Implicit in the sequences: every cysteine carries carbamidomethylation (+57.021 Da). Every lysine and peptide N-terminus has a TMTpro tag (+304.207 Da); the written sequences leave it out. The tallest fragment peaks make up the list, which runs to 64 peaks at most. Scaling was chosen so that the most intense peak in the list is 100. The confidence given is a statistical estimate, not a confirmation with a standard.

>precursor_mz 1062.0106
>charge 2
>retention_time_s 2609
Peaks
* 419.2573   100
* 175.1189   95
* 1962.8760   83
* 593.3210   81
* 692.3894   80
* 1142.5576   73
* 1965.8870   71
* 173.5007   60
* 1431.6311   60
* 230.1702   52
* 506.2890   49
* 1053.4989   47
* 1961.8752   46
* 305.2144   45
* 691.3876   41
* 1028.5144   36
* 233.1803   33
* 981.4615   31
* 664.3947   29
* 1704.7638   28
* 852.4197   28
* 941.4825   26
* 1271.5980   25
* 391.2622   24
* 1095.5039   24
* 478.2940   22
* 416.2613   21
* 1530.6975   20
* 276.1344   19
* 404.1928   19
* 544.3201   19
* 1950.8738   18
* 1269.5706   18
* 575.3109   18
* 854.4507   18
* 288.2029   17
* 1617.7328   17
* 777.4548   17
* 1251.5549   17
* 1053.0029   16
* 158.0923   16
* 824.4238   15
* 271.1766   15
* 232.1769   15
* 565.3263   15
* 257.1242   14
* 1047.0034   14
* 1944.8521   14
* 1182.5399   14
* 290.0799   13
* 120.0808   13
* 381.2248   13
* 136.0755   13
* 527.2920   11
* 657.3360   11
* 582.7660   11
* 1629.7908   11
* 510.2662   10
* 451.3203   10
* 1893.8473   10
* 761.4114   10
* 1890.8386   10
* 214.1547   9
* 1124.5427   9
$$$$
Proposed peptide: NSSVCENSSYFQQLR
Estimated probability: 99%
PTMs: only the fixed ones | Molecular formula: C83[13C]7H140N24[15N]2O31S | Precursor error: -0.4 ppm | Species: Rattus norvegicus | Measured neutral mass: 2122.007 Da
Explained peaks: 175.1189 (y1) | 288.2029 (y2) | 416.2613 (y3) | 544.3201 (y4) | 691.3876 (y5) | 854.4507 (y6) | 941.4825 (y7) | 1028.5144 (y8) | 1142.5576 (y9) | 1271.5980 (y10) | 1431.6311 (y11) | 1530.6975 (y12) | 1617.7328 (y13) | 1704.7638 (y14) | 419.2573 (b1) | 506.2890 (b2) | 593.3210 (b3) | 692.3894 (b4) | 852.4197 (b5) | 981.4615 (b6) | 1095.5039 (b7) | 1182.5399 (b8) | 1269.5706 (b9) | 158.0923 (y1-NH3) | 271.1766 (y2-NH3) | 527.2920 (y4-NH3) | 1124.5427 (y9-H2O) | 575.3109 (b3-H2O) | 1251.5549 (b9-H2O) | 391.2622 (a1) | 478.2940 (a2) | 565.3263 (a3) | 664.3947 (a4) | 824.4238 (a5) | 1053.0029 (p-H2O 2+) | 1053.4989 (p-NH3 2+) | 257.1242 (internal QQ) | 276.1344 (internal FQ) | 290.0799 (internal CE) | 404.1928 (internal FQQ) | 120.0808 (immonium F) | 136.0755 (immonium Y) | 305.2144 (cleaved tag)

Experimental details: The sample was taken from Rattus norvegicus. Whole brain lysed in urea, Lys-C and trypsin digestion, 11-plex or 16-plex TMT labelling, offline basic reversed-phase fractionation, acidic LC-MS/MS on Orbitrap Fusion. Sample details: material: whole brain. Digestion protease: trypsin. The instrument in this experiment was Orbitrap Fusion; ions were fragmented by HCD.